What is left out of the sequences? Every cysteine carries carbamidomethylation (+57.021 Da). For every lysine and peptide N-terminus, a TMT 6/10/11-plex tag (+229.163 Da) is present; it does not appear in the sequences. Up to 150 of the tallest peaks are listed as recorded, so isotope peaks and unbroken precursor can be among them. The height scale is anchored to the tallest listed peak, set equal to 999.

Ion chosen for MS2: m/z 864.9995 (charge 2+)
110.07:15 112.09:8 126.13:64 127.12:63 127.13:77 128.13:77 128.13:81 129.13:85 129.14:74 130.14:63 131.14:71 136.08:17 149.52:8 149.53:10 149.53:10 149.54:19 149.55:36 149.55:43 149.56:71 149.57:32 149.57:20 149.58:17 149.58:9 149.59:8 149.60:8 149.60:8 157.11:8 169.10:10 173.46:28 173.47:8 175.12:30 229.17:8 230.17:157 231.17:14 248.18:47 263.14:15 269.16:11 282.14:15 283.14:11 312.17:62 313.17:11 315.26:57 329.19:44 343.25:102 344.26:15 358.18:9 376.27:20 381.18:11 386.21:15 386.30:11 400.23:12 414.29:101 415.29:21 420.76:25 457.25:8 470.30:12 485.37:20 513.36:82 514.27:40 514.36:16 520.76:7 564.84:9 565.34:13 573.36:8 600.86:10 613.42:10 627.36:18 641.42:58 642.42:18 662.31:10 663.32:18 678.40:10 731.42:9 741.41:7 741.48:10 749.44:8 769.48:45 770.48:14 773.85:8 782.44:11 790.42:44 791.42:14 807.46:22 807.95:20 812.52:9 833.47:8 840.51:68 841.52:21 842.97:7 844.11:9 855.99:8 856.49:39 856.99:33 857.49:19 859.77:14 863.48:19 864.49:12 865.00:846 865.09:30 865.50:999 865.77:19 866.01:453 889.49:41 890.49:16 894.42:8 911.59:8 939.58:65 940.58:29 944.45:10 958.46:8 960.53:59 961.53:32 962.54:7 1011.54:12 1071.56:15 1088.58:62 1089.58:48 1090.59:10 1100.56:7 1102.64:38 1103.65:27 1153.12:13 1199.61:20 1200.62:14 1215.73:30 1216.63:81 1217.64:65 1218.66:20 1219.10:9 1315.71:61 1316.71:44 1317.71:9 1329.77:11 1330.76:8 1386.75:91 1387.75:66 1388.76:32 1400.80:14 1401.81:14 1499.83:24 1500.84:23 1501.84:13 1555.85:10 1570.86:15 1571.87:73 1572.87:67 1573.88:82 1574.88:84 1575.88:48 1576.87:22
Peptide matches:
* LAVQQAVYIGGAPGR (confidence 99%)
Molecular formula: C75[13C]4H130N21[15N]O21
Calculated monoisotopic mass: 1727.9885 Da
Precursor error: -2.4 ppm
Bonds covered: 13 of 14
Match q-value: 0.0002
Protein: Tyrosine--tRNA ligase (CTHT_0059090, G0SD63)
Residues: 482-496
Taxon: Chaetomium thermophilum
Measured neutral mass: 1727.984 Da
Order not shown by the fragments: P13-G14
What each peak is: 175.12 = y1, 329.19 = y3, 400.23 = y4, 457.25 = y5, 514.27 = y6, 627.36 = y7, 790.42 = y8, 889.49 = y9, 960.53 = y10, 1088.58 = y11, 1216.63 = y12, 1315.71 = y13, 1386.75 = y14, 343.25 = b1, 414.29 = b2, 513.36 = b3, 641.42 = b4, 769.48 = b5, 840.51 = b6, 939.58 = b7, 1102.64 = b8, 1215.73 = b9, 1329.77 = b11, 1400.80 = b12, 157.11 = y1-H2O, 312.17 = y3-NH3, 1071.56 = y11-NH3, 1199.61 = y12-NH3, 315.26 = a1, 386.30 = a2, 485.37 = a3, 613.42 = a4, 741.48 = a5, 855.99 = prec-H2O 2+, 856.49 = prec-NH3 2+, 865.00 = prec 2+, 169.10 = int(AP), 263.14 = int(VY), 283.14 = int(GGAP), 112.09 = imm. R-NH3, 136.08 = imm. Y, 230.17 = cleaved tag, 126.13 = reporter, 127.12 = reporter, 127.13 = reporter, 128.13 = reporter, 128.13 = reporter, 129.13 = reporter, 129.14 = reporter, 130.14 = reporter, 131.14 = reporter, 231.17 = cleaved tag isotope, 313.17 = y3-NH3 isotope, 344.26 = b1 isotope, 415.29 = b2 isotope, 514.36 = b3 isotope, 642.42 = b4 isotope, 770.48 = b5 isotope, 791.42 = y8 isotope, 841.52 = b6 isotope, 856.99 = prec-NH3 2+ isotope, 857.49 = prec-NH3 2+ 2nd isotope, 865.50 = prec 2+ isotope, 866.01 = prec 2+ 2nd isotope, 890.49 = y9 isotope, 940.58 = b7 isotope, 961.53 = y10 isotope, 962.54 = y10 2nd isotope, 1089.58 = y11 isotope, 1090.59 = y11 2nd isotope, 1103.65 = b8 isotope, 1200.62 = y12-NH3 isotope, 1217.64 = y12 isotope, 1316.71 = y13 isotope, 1317.71 = y13 2nd isotope, 1387.75 = y14 isotope, 1388.76 = y14 2nd isotope, 1401.81 = b12 isotope

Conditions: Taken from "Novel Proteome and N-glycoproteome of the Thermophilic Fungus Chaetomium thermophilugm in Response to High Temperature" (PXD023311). Sample: Thermochaetoides thermophila. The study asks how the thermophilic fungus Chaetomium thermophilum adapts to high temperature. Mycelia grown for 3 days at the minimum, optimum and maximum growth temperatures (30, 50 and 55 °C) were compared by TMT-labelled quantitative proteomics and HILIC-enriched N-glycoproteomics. Sample conditions: strain: CGMCC 3.17990; material: mycelium; medium: CCM medium; time: 3 days growth; temperature: 30, 50 and 55 °C mixed in one TMT set; fraction: 15. The proteins underwent trypsin digestion. Setup: Q Exactive Plus, HCD.